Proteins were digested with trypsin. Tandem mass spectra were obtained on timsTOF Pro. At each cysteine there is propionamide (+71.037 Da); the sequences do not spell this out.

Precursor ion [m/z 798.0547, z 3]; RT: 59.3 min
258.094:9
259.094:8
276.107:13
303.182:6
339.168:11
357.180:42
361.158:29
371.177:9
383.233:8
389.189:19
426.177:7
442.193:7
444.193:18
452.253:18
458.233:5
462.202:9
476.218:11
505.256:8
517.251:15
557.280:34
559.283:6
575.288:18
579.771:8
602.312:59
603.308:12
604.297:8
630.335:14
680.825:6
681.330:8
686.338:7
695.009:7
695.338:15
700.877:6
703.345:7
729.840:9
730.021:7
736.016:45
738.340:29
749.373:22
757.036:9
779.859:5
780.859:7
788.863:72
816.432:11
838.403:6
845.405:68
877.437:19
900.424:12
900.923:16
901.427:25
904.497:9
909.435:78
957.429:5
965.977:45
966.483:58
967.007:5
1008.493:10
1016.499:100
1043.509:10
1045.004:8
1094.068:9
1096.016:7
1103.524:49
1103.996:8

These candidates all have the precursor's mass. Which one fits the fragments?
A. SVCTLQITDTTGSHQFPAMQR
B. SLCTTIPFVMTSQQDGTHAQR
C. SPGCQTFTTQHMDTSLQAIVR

Option A.

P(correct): 99%
Fragment annotation: 303.182 [y2]; 361.158 [b3]; 371.177 [int CTL-H2O]; 389.189 [int CTL]; 444.193 [b4-H2O]; 462.202 [b4]; 505.256 [y4]; 557.280 [b5-H2O]; 575.288 [b5]; 579.771 [y10 2+]; 602.312 [y5]; 680.825 [y12 2+]; 681.330 [y12 2+ iso1]; 703.345 [b6]; 736.016 [y19 3+]; 738.340 [y13 2+]; 749.373 [y6]; 779.859 [y14-H2O 2+]; 788.863 [y14 2+]; 816.432 [b7]; 845.405 [y15 2+]; 877.437 [y7]; 900.424 [y16-H2O 2+]; 900.923 [y16-NH3 2+]; 901.427 [y16-NH3 2+ iso1]; 909.435 [y16 2+]; 965.977 [y17 2+]; 966.483 [y17 2+ iso1]; 1016.499 [y18 2+]; 1103.524 [y19 2+]